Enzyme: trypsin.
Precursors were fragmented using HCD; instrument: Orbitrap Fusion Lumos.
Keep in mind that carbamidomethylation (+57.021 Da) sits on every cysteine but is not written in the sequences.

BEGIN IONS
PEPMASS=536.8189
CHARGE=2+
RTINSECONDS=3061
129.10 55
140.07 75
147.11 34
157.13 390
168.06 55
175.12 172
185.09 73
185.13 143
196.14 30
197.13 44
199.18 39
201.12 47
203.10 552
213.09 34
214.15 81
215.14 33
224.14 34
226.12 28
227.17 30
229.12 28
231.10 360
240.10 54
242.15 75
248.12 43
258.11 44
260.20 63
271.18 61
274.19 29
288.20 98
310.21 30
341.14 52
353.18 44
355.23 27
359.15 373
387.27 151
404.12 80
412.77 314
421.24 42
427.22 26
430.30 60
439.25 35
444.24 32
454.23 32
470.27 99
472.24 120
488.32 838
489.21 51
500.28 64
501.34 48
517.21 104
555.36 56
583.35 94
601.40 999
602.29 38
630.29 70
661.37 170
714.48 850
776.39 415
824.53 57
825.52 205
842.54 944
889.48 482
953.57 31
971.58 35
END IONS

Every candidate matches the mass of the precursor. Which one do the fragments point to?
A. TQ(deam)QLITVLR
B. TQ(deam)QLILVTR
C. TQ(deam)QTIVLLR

Option A.

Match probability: 99%
What each peak is: {"175.12": "y1", "288.20": "y2", "387.27": "y3", "488.32": "y4", "601.40": "y5", "714.48": "y6", "842.54": "y7", "971.58": "y8", "231.10": "b2", "359.15": "b3", "472.24": "b4", "271.18": "y2-NH3", "824.53": "y7-H2O", "825.52": "y7-NH3", "412.77": "y7-H2O 2+", "953.57": "y8-H2O", "213.09": "b2-H2O", "341.14": "b3-H2O", "454.23": "b4-H2O", "203.10": "a2", "444.24": "a4", "197.13": "internal-IT-H2O", "199.18": "internal-LI-CO", "201.12": "internal-TV", "214.15": "internal-QL-CO", "215.14": "internal-IT", "227.17": "internal-LI", "242.15": "internal-QL", "258.11": "internal-Q(deam)Q", "355.23": "internal-QLI"}